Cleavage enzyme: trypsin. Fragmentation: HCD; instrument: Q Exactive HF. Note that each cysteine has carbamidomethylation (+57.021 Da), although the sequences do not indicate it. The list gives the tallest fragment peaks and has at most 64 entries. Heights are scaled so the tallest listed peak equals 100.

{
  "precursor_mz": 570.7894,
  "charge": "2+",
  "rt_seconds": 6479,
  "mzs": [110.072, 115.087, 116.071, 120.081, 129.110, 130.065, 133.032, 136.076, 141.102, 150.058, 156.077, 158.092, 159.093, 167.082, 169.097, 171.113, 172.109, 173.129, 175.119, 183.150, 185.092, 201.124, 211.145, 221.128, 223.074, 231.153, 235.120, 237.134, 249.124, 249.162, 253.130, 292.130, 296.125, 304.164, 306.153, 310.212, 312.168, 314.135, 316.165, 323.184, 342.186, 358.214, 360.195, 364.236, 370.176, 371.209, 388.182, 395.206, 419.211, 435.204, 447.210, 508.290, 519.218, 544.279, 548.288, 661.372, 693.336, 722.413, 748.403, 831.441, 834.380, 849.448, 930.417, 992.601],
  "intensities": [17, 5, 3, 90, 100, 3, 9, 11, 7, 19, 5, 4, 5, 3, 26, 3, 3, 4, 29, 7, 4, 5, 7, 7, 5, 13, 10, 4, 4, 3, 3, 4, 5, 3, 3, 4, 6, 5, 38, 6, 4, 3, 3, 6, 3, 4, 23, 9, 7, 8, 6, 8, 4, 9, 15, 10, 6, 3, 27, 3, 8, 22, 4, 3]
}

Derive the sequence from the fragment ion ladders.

Charge 2+ and m/z 570.7894 put the neutral mass of the precursor at 1139.564 Da.

y ions, from the C-terminus, starting at water plus a proton (19.018):
y1 175.119: +156.101 = R
y2 304.164: +129.045 = E
y3 435.204: +131.040 = M
y4 548.288: +113.084 = L/I
y5 661.372: +113.084 = L/I
y6 748.403: +87.031 = S
y7 849.448: +101.045 = T
The whole peptide (MH+) lies 291.12 above the last y ion, matching a gap that could be Q + Y

From these steps alone: <gap 291.12>TSLLMER. I and L are not distinguished.

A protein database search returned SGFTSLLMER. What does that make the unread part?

SGF weighs 291.122, for the gap of 291.12.
Its calculated mass is 1139.564 Da, and the precursor gives 1139.564.

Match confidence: very high, 99%
Peak identities: 120.081 F immonium; 175.119 y1; 748.403 y6; 849.448 y7; 548.288 y4; 661.372 y5; 435.204 y3; 292.130 b3; 158.092 y1-17; 304.164 y2; 358.214 LLM internal; 831.441 y7-18